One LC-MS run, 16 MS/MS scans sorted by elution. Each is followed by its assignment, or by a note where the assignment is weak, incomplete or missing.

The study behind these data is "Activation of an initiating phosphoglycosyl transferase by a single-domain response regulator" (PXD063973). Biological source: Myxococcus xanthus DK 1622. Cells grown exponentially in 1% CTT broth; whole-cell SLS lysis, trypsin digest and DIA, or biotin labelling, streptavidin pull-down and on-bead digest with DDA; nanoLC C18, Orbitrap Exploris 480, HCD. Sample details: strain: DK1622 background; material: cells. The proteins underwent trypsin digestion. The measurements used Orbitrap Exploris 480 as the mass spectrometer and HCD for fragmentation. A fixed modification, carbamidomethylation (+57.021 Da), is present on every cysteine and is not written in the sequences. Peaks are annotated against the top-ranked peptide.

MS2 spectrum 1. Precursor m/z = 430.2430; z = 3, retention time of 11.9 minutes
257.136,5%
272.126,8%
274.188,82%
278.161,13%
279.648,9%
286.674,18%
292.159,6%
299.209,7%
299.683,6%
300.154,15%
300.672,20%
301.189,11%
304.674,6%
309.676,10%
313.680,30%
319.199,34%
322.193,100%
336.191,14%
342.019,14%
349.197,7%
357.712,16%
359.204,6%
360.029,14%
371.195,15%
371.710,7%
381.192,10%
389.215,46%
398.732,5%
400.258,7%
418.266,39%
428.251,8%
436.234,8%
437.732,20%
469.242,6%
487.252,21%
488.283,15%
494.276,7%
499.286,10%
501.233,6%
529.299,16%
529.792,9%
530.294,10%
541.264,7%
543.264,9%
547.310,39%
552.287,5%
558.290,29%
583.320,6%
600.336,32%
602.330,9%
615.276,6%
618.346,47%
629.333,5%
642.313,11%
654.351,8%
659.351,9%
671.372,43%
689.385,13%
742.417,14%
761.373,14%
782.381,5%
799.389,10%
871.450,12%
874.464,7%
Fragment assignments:
- 371.710: b7^2
- 428.251: y4-H2O
- 529.299: b5
- 547.310: y5
- 742.417: b7
Likeliest peptide: TEKGLNVTGLEK (60%) / anything else (40%)
Further peaks fit a co-eluting peptide: ALKDAEGNVDVR (3+, m/z 429.56): y2 274.188, y3 389.215, y4 488.283, b5 499.286, y5 602.330, y6 659.351, b8 799.389

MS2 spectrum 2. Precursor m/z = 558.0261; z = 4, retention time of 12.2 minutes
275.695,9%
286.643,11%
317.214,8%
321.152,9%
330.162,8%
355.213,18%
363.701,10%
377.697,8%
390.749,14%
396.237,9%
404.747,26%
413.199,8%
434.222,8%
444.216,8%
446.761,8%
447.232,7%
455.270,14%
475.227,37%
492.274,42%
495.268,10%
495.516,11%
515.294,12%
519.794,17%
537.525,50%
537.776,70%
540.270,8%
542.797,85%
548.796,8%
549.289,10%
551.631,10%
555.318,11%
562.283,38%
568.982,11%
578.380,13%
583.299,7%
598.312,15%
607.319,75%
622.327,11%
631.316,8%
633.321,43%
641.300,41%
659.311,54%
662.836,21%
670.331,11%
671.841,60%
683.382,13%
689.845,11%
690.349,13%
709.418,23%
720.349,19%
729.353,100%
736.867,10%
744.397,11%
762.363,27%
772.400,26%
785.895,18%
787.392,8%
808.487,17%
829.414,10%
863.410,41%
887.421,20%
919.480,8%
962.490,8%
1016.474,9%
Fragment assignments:
- 286.643: b6^2
- 321.152: b7-H2O^2
- 330.162: b7^2
- 377.697: b8-H2O^2
- 444.216: b9^2
- 447.232: a5
- 475.227: b5
- 492.274: y10^2
- 515.294: y5
- 542.797: y11^2
- 598.312: y12-H2O^2
- 607.319: y12^2
- 631.316: a7
- 641.300: b7-H2O
- 659.311: b7
- 662.836: y13-H2O^2
- 671.841: y13^2
- 683.382: y7
- 720.349: y14-H2O^2
- 729.353: y14^2
- 744.397: a8
- 772.400: b8
- 785.895: y15^2
- 829.414: y16^2
- 887.421: b9
- 1016.474: b10
Likeliest peptide: SRGSSPSLDEETGSRPAPVSGR (90%)
Elemental formula: C89H149N31O36; Calculated monoisotopic mass: 2228.0782 Da; Bond coverage: 10 of 21
Further peaks fit a co-eluting peptide: KRPPVMVTEAGATEGK (3+, m/z 557.63): y4 434.222, y6 562.283, b5 578.380, y7 633.321, b6 709.418, y8 762.363, b7 808.487, y9 863.410

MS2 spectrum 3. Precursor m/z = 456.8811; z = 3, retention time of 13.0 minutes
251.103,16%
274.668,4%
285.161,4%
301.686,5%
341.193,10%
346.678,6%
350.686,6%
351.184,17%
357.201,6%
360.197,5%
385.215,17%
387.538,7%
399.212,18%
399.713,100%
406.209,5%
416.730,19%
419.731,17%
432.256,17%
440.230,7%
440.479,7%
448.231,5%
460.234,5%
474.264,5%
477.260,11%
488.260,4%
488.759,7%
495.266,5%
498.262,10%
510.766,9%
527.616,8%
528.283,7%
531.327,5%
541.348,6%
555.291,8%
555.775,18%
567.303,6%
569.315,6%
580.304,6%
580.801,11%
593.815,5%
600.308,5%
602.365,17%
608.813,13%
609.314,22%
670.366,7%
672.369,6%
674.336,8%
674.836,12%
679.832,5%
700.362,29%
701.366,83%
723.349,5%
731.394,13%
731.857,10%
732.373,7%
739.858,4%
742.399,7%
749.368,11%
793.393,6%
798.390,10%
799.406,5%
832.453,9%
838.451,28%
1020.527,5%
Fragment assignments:
- 301.686: y5^2
- 357.201: y6-H2O^2
- 416.730: y7^2
- 498.262: y8^2
- 531.327: y4
- 555.775: y9^2
- 602.365: y5
- 832.453: y7
Likeliest peptide: EEDYTEADRLK (90%)
Elemental formula: C57H89N15O24; Calculated monoisotopic mass: 1367.6205 Da; Bond coverage: 5 of 10
Further peaks fit a co-eluting peptide: M(ox)VINMGPSHPATHGTVR (4+, m/z 455.98): b3 360.197, y4 432.256, y5 569.315, y6 670.366, y8 838.451

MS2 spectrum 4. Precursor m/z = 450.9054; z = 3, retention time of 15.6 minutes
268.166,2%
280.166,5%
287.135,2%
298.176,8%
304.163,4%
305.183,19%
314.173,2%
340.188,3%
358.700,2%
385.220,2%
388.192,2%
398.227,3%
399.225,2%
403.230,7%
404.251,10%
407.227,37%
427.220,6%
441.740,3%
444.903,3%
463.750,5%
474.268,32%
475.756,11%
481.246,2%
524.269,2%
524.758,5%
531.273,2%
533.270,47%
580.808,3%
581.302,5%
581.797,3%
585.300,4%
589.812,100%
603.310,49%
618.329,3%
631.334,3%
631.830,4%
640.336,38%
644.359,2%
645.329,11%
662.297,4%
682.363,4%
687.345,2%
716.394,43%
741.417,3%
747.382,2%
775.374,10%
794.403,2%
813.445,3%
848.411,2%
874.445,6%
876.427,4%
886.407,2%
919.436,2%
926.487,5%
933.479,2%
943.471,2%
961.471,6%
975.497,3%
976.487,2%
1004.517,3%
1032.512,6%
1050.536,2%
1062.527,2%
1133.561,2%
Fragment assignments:
- 268.166: b3-H2O
- 305.183: y3
- 385.220: internal LDR
- 404.251: y4
- 444.903: prec-H2O^3
- 475.756: y8^2
- 524.269: y9-H2O^2
- 524.758: y9-NH3^2
- 533.270: y9^2
- 580.808: y10-H2O^2
- 581.302: y10-NH3^2
- 589.812: y10^2
- 631.334: y11-H2O^2
- 631.830: y11-H2O^2 iso1
- 640.336: y11^2
- 687.345: b6-NH3
- 794.403: y7
- 933.479: y8-NH3
- 1133.561: b10
Likeliest peptide: ATLDRFNEVSAK (99%)
Elemental formula: C58H95N17O20; Calculated monoisotopic mass: 1349.6939 Da; Bond coverage: 8 of 11
Further peaks fit a co-eluting peptide: SPLEAVER (2+, m/z 450.74): b3 298.176, y2 304.163, y3 403.230, b4 427.220, y4 474.268, y5 603.310, y6 716.394, y7 813.445

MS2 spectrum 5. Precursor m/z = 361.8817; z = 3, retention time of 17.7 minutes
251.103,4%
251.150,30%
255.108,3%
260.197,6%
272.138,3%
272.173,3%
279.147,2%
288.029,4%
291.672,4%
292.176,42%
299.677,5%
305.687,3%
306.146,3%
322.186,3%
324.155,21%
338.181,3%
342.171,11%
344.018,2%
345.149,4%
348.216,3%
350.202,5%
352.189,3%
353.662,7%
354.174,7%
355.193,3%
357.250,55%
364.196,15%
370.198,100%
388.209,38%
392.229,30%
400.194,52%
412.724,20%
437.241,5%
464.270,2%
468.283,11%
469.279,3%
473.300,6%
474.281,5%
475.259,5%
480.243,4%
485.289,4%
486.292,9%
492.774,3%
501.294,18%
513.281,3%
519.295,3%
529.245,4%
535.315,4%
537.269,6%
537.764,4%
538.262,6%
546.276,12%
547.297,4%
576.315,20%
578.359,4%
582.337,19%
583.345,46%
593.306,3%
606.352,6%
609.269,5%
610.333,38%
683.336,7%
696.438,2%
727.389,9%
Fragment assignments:
- 251.150: b2
- 260.197: y2
- 292.176: y5^2
- 299.677: b5^2
- 306.146: internal PEP-H2O
- 324.155: internal PEP
- 355.193: b6-H2O^2
- 357.250: y3
- 364.196: b6^2
- 370.198: b3-H2O
- 388.209: b3
- 412.724: b7^2
- 437.241: internal LPEP
- 468.283: y4-H2O
- 473.300: a4
- 486.292: y4
- 501.294: b4
- 583.345: y5
- 727.389: b6
Likeliest peptide: HIHLPEPIK (99%)
Elemental formula: C51H82N14O12; Calculated monoisotopic mass: 1082.6237 Da; Bond coverage: 6 of 8

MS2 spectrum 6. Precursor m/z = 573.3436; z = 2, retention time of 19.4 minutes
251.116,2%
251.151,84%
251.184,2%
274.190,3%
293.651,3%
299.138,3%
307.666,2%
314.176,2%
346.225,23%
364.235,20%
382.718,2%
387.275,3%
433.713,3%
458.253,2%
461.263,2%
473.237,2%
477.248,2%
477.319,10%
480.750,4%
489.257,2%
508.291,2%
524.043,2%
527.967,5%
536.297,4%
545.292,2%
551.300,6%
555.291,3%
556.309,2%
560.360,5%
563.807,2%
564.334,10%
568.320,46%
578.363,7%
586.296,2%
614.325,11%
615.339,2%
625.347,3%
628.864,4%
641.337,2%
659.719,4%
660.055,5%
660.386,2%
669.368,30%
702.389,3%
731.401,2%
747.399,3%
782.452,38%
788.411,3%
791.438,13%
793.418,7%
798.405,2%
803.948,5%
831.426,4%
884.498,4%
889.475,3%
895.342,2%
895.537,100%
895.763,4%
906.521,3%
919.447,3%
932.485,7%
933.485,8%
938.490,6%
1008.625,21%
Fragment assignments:
- 251.151: b2
- 346.225: b3-H2O
- 364.235: b3
- 477.319: b4
- 551.300: y6-NH3
- 560.360: b5-H2O
- 564.334: prec-H2O^2
- 568.320: y6
- 578.363: b5
- 669.368: y7
- 782.452: y8
- 895.537: y9
- 1008.625: y10
Likeliest peptide: HLLLTPPAGAR (99%)
Elemental formula: C52H88N16O13; Calculated monoisotopic mass: 1144.6717 Da; Bond coverage: 5 of 10

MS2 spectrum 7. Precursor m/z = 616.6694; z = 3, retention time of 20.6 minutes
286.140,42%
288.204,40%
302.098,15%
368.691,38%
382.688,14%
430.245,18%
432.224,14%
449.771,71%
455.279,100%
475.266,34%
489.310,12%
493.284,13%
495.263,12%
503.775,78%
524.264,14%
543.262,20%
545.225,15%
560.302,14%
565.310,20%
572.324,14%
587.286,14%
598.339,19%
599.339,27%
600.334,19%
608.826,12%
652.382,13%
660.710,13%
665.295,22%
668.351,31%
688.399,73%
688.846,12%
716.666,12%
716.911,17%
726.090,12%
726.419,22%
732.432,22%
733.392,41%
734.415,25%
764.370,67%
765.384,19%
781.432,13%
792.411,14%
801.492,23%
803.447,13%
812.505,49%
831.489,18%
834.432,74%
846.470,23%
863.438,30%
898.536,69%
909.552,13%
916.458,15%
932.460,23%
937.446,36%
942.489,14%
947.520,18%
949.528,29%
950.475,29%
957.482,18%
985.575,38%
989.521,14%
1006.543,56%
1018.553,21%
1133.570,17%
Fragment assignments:
- 382.688: b7^2
- 432.224: b8^2
- 449.771: y9^2
- 489.310: y5
- 493.284: y10^2
- 524.264: b10^2
- 600.334: y6-NH3
- 665.295: b6
- 688.399: y7
- 764.370: b7
- 792.411: b16-NH3^2
- 801.492: y8
- 863.438: b8
- 898.536: y9
- 932.460: b9-H2O
- 950.475: b9
- 985.575: y10
Likeliest peptide: AAQEHQVVSPLAQAGLTK (90%)
Elemental formula: C80H134N24O26; Calculated monoisotopic mass: 1846.9901 Da; Bond coverage: 7 of 17

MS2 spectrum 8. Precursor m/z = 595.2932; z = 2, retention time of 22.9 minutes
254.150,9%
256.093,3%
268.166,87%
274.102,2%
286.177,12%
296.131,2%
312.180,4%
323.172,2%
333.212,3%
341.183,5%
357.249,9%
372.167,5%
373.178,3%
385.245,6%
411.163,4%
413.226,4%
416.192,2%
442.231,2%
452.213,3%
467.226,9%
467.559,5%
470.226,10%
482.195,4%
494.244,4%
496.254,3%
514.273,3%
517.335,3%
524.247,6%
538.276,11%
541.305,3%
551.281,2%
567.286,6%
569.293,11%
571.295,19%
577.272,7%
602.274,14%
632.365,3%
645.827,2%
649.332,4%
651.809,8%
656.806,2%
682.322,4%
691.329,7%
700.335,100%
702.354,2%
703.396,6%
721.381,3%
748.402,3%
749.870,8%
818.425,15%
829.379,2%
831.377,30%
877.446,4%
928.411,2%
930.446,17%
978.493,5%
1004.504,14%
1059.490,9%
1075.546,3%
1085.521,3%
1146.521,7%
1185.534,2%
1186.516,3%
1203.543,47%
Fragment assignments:
- 333.212: y3
- 372.167: b3
- 494.244: y9-NH3^2
- 517.335: y5
- 538.276: y10^2
- 632.365: y6
- 703.396: y7
- 818.425: y8
- 1004.504: y9
- 1075.546: y10
Likeliest peptide: NAWDADALSVK (90%)
Elemental formula: C52H80N14O18; Calculated monoisotopic mass: 1188.5775 Da; Bond coverage: 7 of 10
Further peaks fit a co-eluting peptide: ATLVPVGSEVMEGTTHR (3+, m/z 595.30): b3 286.177, y2 312.180, b4 385.245, y3 413.226, y4 514.273, y5 571.295, y6 700.335, y7 831.377, y8 930.446, y9 1059.490, y10 1146.521, y11 1203.543

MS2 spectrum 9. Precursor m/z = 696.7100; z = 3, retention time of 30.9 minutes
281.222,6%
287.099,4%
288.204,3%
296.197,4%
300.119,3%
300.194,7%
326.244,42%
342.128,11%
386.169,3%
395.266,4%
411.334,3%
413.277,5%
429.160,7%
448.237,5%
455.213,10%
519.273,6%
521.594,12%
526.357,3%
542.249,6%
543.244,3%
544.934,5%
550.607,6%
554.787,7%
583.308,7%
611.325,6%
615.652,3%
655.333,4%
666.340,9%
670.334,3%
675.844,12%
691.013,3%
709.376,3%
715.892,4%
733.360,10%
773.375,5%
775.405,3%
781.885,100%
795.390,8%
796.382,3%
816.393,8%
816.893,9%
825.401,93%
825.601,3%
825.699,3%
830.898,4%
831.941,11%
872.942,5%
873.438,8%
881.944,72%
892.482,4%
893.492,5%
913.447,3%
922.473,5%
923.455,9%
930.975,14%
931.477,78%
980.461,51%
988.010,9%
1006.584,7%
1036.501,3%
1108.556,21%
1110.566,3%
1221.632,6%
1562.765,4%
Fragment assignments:
- 288.204: y2
- 300.119: internal SPD
- 300.194: internal VLS
- 326.244: b3
- 342.128: internal PDE
- 413.277: internal LVLS
- 429.160: internal SPDE
- 448.237: y3
- 455.213: internal PDEL
- 519.273: y4
- 526.357: b5
- 554.787: y9^2
- 583.308: internal PDELK
- 611.325: y10^2
- 666.340: y5
- 675.844: y11^2
- 733.360: y12^2
- 773.375: y13-NH3^2
- 781.885: y13^2
- 795.390: y6
- 816.393: y14-H2O^2
- 816.893: y14-NH3^2
- 825.401: y14^2
- 872.942: y15-H2O^2
- 873.438: y15-NH3^2
- 881.944: y15^2
- 922.473: y16-H2O^2
- 931.477: y16^2
- 980.461: y8
- 988.010: y17^2
- 1108.556: y9
- 1221.632: y10
- 1562.765: y13
Likeliest peptide: LLVLSPDELKGQEFACIR (99%)
Elemental formula: C93H154N24O28S; Calculated monoisotopic mass: 2087.1085 Da; Bond coverage: 15 of 17

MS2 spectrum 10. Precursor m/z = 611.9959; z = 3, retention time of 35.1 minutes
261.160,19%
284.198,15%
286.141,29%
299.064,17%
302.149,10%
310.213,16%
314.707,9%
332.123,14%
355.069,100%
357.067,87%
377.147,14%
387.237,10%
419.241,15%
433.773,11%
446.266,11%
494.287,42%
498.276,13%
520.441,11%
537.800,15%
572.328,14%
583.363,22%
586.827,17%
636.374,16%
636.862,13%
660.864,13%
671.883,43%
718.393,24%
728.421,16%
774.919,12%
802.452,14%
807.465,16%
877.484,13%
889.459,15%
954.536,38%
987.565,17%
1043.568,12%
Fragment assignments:
- 286.141: b3
- 494.287: y8^2
- 537.800: y9^2
- 660.864: y11^2
- 718.393: y12^2
- 774.919: y13^2
- 987.565: y8
Likeliest peptide: GDLLDVFSPLYDKPVR (90%)
Elemental formula: C85H132N20O25; Calculated monoisotopic mass: 1832.9672 Da; Bond coverage: 5 of 15

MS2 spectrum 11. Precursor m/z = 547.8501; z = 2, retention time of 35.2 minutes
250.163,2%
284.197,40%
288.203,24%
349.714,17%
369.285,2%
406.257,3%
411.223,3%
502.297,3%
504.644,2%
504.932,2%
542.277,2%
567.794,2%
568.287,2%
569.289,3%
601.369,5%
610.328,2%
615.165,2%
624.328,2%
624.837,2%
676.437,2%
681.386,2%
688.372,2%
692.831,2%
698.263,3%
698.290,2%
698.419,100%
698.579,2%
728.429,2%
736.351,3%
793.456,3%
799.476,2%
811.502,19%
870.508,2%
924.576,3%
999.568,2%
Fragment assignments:
- 284.197: b3
- 288.203: y2
- 349.714: y6^2
- 406.257: y7^2
- 411.223: internal PVVD
- 502.297: y4
- 601.369: y5
- 681.386: y6-NH3
- 698.419: y6
- 811.502: y7
Likeliest peptide: GLILPVVDLR (99%)
Elemental formula: C51H91N13O13; Calculated monoisotopic mass: 1093.6859 Da; Bond coverage: 5 of 9

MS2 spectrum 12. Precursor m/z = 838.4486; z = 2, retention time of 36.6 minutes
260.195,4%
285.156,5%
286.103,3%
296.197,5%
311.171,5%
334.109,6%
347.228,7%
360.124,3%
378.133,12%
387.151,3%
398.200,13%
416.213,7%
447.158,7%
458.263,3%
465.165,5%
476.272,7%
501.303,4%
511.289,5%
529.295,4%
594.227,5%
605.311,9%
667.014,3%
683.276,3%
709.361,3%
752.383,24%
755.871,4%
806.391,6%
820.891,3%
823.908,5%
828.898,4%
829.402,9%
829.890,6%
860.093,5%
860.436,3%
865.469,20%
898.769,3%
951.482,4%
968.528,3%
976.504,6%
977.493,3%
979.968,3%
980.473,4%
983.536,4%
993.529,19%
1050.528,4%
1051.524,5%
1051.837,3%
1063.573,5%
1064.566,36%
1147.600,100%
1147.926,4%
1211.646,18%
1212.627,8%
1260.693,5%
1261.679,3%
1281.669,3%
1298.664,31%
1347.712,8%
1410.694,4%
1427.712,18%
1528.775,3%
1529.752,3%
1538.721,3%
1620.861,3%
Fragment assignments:
- 311.171: b3-H2O
- 398.200: b4-H2O
- 416.213: b4
- 501.303: a5
- 511.289: b5-H2O
- 529.295: b5
- 709.361: y5
- 951.482: y7
- 1050.528: y8
- 1147.600: y9
- 1260.693: y10
- 1347.712: y11
Likeliest peptide: LSQSLPVLEYLEER (90%)
Elemental formula: C75H122N18O25; Calculated monoisotopic mass: 1674.8829 Da; Bond coverage: 6 of 13
Further peaks fit a co-eluting peptide: M(ox)TESFAQLFEESLK (2+, m/z 838.40): y2 260.195, y3 347.228, b3 378.133, b4 465.165, y4 476.272, y5 605.311, y6 752.383, y7 865.469, y8 993.529, y9 1064.566, y11 1298.664, y12 1427.712

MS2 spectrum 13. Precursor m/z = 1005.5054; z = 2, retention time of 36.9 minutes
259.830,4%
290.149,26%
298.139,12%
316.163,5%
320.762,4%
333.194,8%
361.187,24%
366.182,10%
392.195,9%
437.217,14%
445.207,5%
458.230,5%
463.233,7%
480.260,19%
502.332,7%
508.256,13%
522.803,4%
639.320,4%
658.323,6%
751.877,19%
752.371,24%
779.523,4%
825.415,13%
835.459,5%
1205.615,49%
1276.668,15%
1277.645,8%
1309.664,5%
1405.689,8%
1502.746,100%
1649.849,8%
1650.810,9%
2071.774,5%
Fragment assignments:
- 290.149: b3
- 298.139: internal PEA
- 316.163: internal AFP
- 333.194: a4
- 361.187: b4
- 445.207: internal AFPE
- 480.260: a5
- 502.332: y4
- 508.256: b5
- 751.877: y14^2
- 825.415: y15^2
- 835.459: y7
- 1205.615: y11
- 1276.668: y12
- 1405.689: y13
- 1502.746: y14
Likeliest peptide: FAAAFPEAPTGDFADLITR (90%)
Elemental formula: C93H136N22O28; Calculated monoisotopic mass: 2008.9894 Da; Bond coverage: 8 of 18

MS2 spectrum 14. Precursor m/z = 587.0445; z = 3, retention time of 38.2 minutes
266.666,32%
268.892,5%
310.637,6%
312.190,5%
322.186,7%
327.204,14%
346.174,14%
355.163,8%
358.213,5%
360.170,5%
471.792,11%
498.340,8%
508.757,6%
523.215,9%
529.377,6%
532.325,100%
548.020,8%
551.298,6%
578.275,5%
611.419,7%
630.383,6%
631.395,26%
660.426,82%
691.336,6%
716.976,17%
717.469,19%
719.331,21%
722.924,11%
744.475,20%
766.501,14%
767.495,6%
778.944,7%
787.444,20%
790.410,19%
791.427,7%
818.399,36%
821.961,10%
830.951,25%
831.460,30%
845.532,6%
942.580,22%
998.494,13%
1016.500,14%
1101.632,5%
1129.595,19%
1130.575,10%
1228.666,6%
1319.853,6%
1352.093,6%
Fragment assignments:
- 327.204: b3
- 355.163: internal PQE
- 498.340: y4
- 611.419: y5
- 631.395: b11^2
- 660.426: y11^2
- 716.976: y12^2
- 766.501: y13^2
- 1319.853: y11
Likeliest peptide: VQVIPQELLKLPLLR (90%)
Elemental formula: C83H147N21O20; Calculated monoisotopic mass: 1758.1131 Da; Bond coverage: 5 of 14

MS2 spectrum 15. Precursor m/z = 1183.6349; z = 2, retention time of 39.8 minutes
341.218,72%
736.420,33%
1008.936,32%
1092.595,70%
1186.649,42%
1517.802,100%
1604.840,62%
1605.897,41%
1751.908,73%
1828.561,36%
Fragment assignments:
- 341.218: y3
- 1092.595: y10
- 1517.802: y14
- 1604.840: y15
- 1751.908: y16
Likeliest peptide: LLGFAIFSPAEQPPDEVLTPPK (60%) / anything else (40%)

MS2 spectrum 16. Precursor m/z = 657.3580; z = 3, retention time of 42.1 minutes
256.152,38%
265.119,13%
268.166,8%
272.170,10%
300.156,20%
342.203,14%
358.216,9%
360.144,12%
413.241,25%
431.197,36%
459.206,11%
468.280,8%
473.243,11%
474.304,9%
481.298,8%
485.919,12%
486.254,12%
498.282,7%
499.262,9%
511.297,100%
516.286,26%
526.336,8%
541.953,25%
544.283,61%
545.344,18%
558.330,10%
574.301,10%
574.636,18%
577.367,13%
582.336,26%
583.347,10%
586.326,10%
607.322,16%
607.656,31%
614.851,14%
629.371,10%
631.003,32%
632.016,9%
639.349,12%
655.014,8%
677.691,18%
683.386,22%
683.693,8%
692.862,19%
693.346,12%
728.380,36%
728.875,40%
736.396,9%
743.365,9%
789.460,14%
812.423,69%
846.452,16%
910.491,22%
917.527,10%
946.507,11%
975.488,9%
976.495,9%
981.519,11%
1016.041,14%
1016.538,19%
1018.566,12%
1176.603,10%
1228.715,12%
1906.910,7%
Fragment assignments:
- 360.144: b3
- 459.206: b4
- 474.304: y4
- 545.344: y5
- 614.851: y11^2
- 789.460: y7
- 917.527: y8
- 1018.566: y9
- 1228.715: y11
Likeliest peptide: TEEVPSVPLTQMIALVSR (90%)
Elemental formula: C86H148N22O28S; Calculated monoisotopic mass: 1969.0554 Da; Bond coverage: 8 of 17